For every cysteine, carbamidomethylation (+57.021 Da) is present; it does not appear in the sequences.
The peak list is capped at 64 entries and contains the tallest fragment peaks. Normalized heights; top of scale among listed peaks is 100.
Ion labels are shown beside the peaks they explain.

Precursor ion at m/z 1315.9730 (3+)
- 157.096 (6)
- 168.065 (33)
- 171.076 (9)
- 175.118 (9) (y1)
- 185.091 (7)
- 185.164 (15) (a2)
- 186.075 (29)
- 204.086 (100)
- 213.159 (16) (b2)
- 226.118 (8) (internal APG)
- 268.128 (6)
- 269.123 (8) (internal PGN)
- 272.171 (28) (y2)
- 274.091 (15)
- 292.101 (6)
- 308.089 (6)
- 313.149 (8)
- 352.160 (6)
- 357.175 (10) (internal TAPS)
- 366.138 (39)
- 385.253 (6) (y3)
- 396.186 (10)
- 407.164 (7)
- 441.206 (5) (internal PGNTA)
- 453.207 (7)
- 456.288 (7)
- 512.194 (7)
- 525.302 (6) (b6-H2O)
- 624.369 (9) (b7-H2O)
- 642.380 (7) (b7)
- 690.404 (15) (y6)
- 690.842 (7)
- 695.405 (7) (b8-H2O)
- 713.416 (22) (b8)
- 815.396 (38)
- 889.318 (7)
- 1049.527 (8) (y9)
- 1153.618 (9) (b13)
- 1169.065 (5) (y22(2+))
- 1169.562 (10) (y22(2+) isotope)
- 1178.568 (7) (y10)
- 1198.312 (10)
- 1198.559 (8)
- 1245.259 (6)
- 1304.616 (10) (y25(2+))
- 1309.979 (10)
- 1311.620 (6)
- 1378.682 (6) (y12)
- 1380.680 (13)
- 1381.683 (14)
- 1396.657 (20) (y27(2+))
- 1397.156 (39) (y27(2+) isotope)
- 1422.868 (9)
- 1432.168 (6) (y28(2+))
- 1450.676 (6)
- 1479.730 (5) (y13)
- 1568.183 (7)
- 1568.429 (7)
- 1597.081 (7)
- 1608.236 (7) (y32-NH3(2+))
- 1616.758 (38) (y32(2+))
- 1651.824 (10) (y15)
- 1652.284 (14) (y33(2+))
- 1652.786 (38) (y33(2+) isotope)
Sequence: IVVGSSVAPGNTAPSPSSPTSPTSDATTSLEMNNPHAIPR at M+1 90%
PTMs: none
Formula: C166H270N48O61S
Observed mass: 3944.897 Da (M+1 peak)
Order not shown by the fragments: I1-V2, V3-V7, P9-T12, P14-S15, P16-S18, P19-D25, A26-T27, S29-L30, M32-N34, P35-A37

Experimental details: The peptides come from proteins digested with trypsin. Method used for fragmentation: HCD.